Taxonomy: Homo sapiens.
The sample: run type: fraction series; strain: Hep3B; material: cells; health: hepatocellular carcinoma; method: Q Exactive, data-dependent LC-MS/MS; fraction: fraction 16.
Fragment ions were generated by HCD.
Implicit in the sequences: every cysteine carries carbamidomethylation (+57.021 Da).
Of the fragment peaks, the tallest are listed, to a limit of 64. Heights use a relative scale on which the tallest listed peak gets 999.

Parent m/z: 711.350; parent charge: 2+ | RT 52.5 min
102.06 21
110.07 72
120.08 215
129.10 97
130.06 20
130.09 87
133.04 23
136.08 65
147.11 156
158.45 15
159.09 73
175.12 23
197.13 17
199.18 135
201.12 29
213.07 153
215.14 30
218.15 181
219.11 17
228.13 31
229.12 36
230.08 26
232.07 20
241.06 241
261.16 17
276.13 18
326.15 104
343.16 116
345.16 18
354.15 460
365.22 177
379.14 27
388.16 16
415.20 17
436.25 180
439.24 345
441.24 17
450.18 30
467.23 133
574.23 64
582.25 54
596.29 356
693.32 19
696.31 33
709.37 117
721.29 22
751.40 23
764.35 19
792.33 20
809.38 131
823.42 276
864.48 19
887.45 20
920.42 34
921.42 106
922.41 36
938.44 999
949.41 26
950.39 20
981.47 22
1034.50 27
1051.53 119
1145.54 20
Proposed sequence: CPLIDNICAFAK
Confidence in the match: confident, 99%
Elemental formula: C62H100N16O18S2
Monoisotopic mass: 1420.6843 Da
Matched intensity: 61%
Source protein: Long-chain-fatty-acid--CoA ligase 4 (ACSL4, O60488)
Protein positions: 595-606
Measured neutral mass: 1420.685 Da
Order not shown by the fragments: C1-L3
Fragment ions:
102.06 21 ?
110.07 72 ?
120.08 215 imm(F)
129.10 97 y1-H2O
130.06 20 ?
130.09 87 y1-NH3
133.04 23 a1
136.08 65 ?
147.11 156 y1
158.45 15 ?
159.09 73 ?
175.12 23 ?
197.13 17 ?
199.18 135 ?
201.12 29 y2-NH3
213.07 153 ?
215.14 30 ?
218.15 181 y2
219.11 17 int(AF)
228.13 31 int(NI)
229.12 36 int(ID)
230.08 26 int(DN)
232.07 20 int(CA)
241.06 241 ?
261.16 17 ?
276.13 18 ?
326.15 104 ?
343.16 116 int(IDN)
345.16 18 int(ICA)
354.15 460 ?
365.22 177 y3
379.14 27 int(CAF)
388.16 16 ?
415.20 17 ?
436.25 180 y4
439.24 345 ?
441.24 17 ?
450.18 30 int(CAFA)
467.23 133 ?
574.23 64 ?
582.25 54 ?
596.29 356 y5
693.32 19 ?
696.31 33 b6-NH3
709.37 117 y6
721.29 22 ?
751.40 23 ?
764.35 19 ?
792.33 20 ?
809.38 131 b7-NH3
823.42 276 y7
864.48 19 ?
887.45 20 ?
920.42 34 y8-H2O
921.42 106 y8-NH3
922.41 36 ?
938.44 999 y8
949.41 26 ?
950.39 20 ?
981.47 22 ?
1034.50 27 y9-NH3
1051.53 119 y9
1145.54 20 ?